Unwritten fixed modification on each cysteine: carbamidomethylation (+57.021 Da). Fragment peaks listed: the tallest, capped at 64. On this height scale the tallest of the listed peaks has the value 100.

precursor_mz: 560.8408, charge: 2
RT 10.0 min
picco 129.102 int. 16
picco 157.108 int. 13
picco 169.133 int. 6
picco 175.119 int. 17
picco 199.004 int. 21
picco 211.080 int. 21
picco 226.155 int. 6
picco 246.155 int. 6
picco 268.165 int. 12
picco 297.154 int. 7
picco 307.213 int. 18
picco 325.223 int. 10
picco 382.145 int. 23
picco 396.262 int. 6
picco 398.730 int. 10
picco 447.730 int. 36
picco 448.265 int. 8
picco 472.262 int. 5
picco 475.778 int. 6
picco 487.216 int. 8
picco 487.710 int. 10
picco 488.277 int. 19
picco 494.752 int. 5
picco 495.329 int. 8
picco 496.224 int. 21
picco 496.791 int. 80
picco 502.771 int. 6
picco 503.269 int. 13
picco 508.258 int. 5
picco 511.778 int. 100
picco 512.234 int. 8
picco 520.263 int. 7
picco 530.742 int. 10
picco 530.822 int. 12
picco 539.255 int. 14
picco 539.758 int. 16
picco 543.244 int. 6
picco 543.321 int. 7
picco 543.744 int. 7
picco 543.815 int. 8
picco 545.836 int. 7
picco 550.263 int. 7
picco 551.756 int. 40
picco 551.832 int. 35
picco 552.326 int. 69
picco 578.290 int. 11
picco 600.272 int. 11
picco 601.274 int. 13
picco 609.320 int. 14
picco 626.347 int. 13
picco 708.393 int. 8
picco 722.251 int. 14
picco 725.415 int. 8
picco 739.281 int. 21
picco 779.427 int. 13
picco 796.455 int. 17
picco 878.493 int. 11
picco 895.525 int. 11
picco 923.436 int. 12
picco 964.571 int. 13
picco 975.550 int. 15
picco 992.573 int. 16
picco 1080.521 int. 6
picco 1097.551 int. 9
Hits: {"KPVAVHSRAR": "99%"}
Modified residues: none | Chemical formula: C48H85N19O12 | Bonds covered: 7 of 9 | From protein: Ribosomal protein L19 (LOC113496638, A0A7E5VTX2) | Position in protein: 53-62 | Protein's organism: Trichoplusia ni | Measured neutral mass: 1119.667 Da
Labelled peaks: 157.108 [y1-H2O+] | 175.119 [y1+] | 226.155 [b2+] | 246.155 [y2+] | 268.165 [int(PVA)] | 307.213 [b3-H2O+] | 325.223 [b3+] | 396.262 [b4+] | 398.730 [y7++] | 448.265 [y8++] | 472.262 [y4-NH3+] | 488.277 [y9-NH3++] | 495.329 [b5+] | 496.791 [y9++] | 551.832 [p-H2O++] | 552.326 [p-NH3++] | 609.320 [y5-NH3+] | 626.347 [y5+] | 708.393 [y6-NH3+] | 725.415 [y6+] | 779.427 [y7-NH3+] | 796.455 [y7+] | 878.493 [y8-NH3+] | 895.525 [y8+] | 975.550 [y9-NH3+] | 992.573 [y9+]

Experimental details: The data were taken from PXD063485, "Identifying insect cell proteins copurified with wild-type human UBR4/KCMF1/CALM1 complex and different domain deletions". Sample organism: Trichoplusia ni. The sample: strain: High Five cells; material: purified recombinant human UBR4/KCMF1/CALM1 complex with copurified insect proteins; extract: HisTrap affinity and size-exclusion purification. The sample was digested using trypsin. Spectra from Orbitrap Exploris 480, fragmentation method HCD.